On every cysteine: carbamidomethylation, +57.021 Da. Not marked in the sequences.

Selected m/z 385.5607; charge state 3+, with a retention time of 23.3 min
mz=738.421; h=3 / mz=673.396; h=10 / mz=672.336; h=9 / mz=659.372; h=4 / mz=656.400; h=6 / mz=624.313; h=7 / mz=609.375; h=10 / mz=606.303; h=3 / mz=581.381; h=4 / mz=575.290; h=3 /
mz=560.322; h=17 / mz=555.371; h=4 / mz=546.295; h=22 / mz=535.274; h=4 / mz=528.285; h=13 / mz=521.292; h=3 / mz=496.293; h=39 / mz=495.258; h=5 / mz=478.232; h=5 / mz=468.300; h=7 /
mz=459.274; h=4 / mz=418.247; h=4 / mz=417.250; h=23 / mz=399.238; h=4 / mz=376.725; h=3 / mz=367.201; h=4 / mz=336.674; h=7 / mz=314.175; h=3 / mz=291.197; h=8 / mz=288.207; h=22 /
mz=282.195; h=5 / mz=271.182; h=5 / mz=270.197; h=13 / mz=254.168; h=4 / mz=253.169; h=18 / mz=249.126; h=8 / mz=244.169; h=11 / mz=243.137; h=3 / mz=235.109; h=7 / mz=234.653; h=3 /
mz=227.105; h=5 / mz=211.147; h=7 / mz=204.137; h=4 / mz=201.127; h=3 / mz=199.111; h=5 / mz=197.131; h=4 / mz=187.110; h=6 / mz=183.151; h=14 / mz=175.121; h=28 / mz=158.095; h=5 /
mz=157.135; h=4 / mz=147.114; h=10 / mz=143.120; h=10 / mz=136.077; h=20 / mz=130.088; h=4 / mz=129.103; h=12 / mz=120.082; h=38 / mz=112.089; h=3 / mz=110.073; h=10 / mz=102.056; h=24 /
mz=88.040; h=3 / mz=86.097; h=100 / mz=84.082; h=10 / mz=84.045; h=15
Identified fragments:
y1 +R 175.121
y2 +L 288.207
y3 +E 417.250
y4 +E 546.295
y5 +L 659.372
y8²⁺ +RPE 521.292
b2 +LR 270.197
b4 +PE 496.293
b5 +L 609.375
b6 +E 738.421
y1-NH3 158.095
y2-NH3 271.182
y3-H2O 399.238
y4-H2O 528.285
b2-NH3 253.169
a4 468.300
a5 581.381
internal PE-CO 199.111
internal PE 227.105
internal EL 243.137
imm(E-H2O) 84.045
imm(L/I) 86.097
imm(E) 102.056
imm(R-NH3) 112.089
Best hit: LRPELEELR
Probability correct: 99%
PTMs: none; Calculated monoisotopic mass: 1153.6455 Da; Bonds covered: 7 of 8; Protein match: NADH-cytochrome b5 reductase 3 (CYB5R3, P00387); Species: Homo sapiens; Measured neutral mass: 1153.660 Da; Order not shown by the fragments: P3-E4

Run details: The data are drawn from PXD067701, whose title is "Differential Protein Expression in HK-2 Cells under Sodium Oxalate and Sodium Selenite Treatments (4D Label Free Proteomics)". Species of origin: Homo sapiens. Recorded for this sample: strain: HK-2; material: cells. The digesting enzyme was trypsin. Spectra were recorded on Q Exactive using HCD fragmentation.